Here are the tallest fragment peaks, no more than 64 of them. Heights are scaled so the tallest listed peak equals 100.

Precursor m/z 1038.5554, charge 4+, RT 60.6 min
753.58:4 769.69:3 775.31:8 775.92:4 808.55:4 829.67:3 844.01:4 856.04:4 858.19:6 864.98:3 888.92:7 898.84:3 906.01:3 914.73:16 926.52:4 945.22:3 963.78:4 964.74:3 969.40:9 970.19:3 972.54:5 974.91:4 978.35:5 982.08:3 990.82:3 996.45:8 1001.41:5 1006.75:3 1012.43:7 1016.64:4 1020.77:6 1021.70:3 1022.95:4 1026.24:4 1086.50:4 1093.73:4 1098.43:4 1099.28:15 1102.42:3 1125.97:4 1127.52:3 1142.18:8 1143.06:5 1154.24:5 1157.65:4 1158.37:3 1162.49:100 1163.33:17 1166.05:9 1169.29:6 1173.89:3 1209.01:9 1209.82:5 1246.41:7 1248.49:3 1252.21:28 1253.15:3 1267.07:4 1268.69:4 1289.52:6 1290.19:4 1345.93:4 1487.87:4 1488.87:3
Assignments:
ion	m/z
y21++	1162.49
y23++	1268.69
y31+++	1166.05
y32+++	1209.01
y33+++	1252.21
b16++	914.73
Rank 1: GLNIEEAEM[+15.9949]LEEIKLVPVDQFVVNLETDLKPGQAPEK (confidence 60%); else GLNIEEAEM[+15.9949]LEEIKLVPVNQFVVNLETDLKPGQAPEK picked at isotope +1 (confidence 5%); else GLNIEEAEM[+15.9949]LEEIKLVPVN[+0.9840]QFVVNLETDLKPGQAPEK (confidence 5%)

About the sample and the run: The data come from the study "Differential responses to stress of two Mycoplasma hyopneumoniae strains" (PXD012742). The study covers Mesomycoplasma hyopneumoniae J and Mesomycoplasma hyopneumoniae 7448. Sample details: strain: 7448; treatment: control (no stress). Cleaved with trypsin. The spectra come from LTQ Orbitrap Elite, and fragmentation was by CID. Fragment tolerance: 0.5 m/z.